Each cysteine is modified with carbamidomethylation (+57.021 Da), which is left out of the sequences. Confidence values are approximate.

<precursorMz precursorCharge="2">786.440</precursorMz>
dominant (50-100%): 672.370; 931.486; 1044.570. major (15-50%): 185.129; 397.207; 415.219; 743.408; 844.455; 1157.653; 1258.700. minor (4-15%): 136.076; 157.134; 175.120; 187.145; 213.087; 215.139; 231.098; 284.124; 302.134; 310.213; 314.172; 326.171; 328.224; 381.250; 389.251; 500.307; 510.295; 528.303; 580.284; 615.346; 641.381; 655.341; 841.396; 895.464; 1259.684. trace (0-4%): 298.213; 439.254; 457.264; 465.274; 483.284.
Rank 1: LAETLLSTAGPETLR, 99%
Modified residues: none | Molecular formula: C68H118N18O24 | Theoretical neutral mass: 1570.8566 Da | Matched intensity: 89% | Cleavages seen: 11 of 14 | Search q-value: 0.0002 | Precursor neutral mass: 1570.865 Da
Assigned peaks:
157.134: a2
175.120: y1
185.129: b2
187.145: int. TL-CO
213.087: int. ET-H2O
215.139: int. TL
231.098: int. ET
284.124: int. GPE
302.134: int. AET
310.213: int. TLL-H2O
314.172: b3
328.224: int. TLL
389.251: y3
397.207: b4-H2O
415.219: b4
457.264: int. ETLL
500.307: a5
510.295: b5-H2O
528.303: b5
615.346: y5
655.341: y6-NH3
672.370: y6
743.408: y7
844.455: y8
931.486: y9
1044.570: y10
1157.653: y11
1258.700: y12

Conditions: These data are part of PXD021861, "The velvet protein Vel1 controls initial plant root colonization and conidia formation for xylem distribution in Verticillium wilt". The sample was obtained from Verticillium dahliae JR2. Proteins were subjected to digestion with trypsin. Note that the data were acquired on Q Exactive HF with HCD fragmentation.